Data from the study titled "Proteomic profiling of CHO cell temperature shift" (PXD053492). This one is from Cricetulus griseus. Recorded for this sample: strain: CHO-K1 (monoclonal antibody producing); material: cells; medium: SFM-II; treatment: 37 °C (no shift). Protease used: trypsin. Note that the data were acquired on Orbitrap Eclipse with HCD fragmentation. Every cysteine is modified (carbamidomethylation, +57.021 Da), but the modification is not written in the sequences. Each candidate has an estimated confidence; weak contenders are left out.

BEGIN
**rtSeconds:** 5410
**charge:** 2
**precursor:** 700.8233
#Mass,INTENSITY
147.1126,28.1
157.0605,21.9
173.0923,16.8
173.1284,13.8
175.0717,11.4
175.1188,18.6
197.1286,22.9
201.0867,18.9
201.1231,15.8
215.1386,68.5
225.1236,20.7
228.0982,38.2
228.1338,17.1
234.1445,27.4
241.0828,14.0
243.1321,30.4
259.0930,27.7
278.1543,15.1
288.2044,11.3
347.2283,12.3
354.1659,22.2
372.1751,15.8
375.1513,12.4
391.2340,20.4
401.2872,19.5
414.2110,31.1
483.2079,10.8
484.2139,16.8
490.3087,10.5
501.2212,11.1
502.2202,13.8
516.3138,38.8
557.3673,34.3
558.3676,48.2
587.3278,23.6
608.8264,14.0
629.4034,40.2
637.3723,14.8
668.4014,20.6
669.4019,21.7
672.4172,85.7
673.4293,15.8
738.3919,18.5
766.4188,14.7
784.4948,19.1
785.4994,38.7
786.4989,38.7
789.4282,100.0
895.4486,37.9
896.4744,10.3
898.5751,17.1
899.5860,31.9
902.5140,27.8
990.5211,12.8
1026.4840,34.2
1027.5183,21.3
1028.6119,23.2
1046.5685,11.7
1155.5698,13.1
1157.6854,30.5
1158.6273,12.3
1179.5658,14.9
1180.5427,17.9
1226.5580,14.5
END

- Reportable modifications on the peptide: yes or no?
  No modification to report.

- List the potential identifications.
  - SSAEMEEFVLMK: 99%

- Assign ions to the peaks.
  147.1126	y1
157.0605	b2-H2O
175.0717	b2
228.0982	b3-H2O
278.1543	y2
375.1513	b4
391.2340	y3
490.3087	y4
637.3723	y5
766.4188	y6
895.4486	y7
1026.4840	y8
1226.5580	y10